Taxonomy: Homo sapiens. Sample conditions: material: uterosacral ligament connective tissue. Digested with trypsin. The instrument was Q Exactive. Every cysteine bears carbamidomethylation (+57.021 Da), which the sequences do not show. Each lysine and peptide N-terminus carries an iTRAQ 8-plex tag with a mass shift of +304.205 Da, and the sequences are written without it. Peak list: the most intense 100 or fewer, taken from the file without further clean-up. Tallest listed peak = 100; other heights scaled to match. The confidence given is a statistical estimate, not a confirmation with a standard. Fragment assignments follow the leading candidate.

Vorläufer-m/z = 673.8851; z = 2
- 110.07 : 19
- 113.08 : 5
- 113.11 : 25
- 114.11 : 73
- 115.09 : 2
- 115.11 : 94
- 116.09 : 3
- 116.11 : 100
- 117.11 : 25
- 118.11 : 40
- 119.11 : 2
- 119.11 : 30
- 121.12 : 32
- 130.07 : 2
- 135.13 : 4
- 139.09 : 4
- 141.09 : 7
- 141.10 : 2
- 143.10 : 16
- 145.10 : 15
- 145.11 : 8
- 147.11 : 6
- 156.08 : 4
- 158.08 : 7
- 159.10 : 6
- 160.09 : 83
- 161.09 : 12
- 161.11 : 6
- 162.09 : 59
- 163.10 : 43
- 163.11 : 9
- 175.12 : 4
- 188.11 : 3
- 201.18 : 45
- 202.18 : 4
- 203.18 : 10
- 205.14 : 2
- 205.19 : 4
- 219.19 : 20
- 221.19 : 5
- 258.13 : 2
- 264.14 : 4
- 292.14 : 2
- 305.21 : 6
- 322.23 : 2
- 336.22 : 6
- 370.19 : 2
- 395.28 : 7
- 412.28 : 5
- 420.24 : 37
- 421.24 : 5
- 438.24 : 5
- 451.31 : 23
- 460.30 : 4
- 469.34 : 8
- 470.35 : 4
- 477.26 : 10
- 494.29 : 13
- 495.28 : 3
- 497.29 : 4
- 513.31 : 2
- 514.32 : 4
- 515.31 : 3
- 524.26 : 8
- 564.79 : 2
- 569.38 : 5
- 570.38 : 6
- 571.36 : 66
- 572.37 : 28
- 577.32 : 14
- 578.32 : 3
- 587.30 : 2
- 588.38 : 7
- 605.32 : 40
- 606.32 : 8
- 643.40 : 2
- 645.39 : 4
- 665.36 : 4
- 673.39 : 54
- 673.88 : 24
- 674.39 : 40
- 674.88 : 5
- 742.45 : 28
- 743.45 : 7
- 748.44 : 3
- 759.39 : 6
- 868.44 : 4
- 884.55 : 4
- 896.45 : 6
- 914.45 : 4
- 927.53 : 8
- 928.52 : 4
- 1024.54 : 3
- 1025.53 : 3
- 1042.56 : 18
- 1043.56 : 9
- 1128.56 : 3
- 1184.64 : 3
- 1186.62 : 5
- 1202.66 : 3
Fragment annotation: y1+ +K 451.31; y2+ +H 588.38; y3+ +G 645.39; y4+ +P 742.45; y6+ +GQ 927.53; b1+ +D 420.24; b2+ +G 477.26; b3+ +Q 605.32; b5+ +PG 759.39; b6+ +H 896.45; b3-H2O+ 587.30; a3+ 577.32; precursor-NH3++ 665.36; precursor++ 673.88; int(PGH) 292.14; immonium H 110.07; intact tag 305.21; tag reporter 113.11; tag reporter 114.11; tag reporter 115.11; tag reporter 116.11; tag reporter 117.11; tag reporter 118.11; tag reporter 119.11; tag reporter 119.11; tag reporter 121.12; b1+ iso1 421.24; a3+ iso1 578.32; b3+ iso1 606.32; y4+ iso1 743.45
What it could be:
* DGQPGHK | 99%
Modifications: only the fixed ones | Chemical formula: C44[13C]14H95N17[15N]2O17 | Calculated monoisotopic mass: 1345.7564 Da | Precursor mass error: -0.5 ppm | Bond coverage: 6 of 6 | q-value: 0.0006 | Protein match: Collagen alpha-2(I) chain (COL1A2, P08123) | Protein positions: 939-945 | Organism: Homo sapiens | Measured neutral mass: 1345.756 Da